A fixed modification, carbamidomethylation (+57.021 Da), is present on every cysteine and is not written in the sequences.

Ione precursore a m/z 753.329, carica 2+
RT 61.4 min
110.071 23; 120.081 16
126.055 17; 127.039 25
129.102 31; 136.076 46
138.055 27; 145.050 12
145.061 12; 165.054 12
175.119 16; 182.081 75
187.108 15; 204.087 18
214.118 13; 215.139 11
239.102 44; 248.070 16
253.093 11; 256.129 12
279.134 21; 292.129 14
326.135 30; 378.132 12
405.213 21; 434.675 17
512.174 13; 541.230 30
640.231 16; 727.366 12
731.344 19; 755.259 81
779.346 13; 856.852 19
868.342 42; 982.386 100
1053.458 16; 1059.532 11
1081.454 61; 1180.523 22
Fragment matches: 182.081 (y1 +Y), 239.102 (y2 +G), 326.135 (y3 +S), 253.093 (b2 +HD), 512.174 (b5 +SGD), 640.231 (b6 +Q), 755.259 (b7 +D), 378.132 (b7++), 868.342 (b8 +I), 434.675 (b8++), 982.386 (b9 +N), 1081.454 (b10 +V), 541.230 (b10++), 1180.523 (b11 +V), 1053.458 (a10), 145.061 (SG internal), 187.108 (VS internal), 214.118 (NV internal), 110.071 (immonium H), 136.076 (immonium Y)
Peptide matches:
1. HDSGDQDINVVSGY: 99%
PTMs: none | Formula: C62H92N18O26 | Share of listed intensity explained: 66% | Bonds covered: 10 of 13 | Precursor neutral mass: 1504.643 Da

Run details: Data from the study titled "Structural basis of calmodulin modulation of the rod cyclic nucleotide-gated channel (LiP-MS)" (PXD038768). The sample was prepared from Bos taurus. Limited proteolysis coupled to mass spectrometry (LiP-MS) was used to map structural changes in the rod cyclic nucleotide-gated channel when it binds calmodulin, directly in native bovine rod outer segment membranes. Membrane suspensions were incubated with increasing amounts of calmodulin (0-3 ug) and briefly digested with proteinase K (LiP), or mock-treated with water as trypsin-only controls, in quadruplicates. Sample conditions: material: rod outer segment membranes. The sample was digested using trypsin. Recorded with HCD fragmentation (instrument: Orbitrap Exploris 480).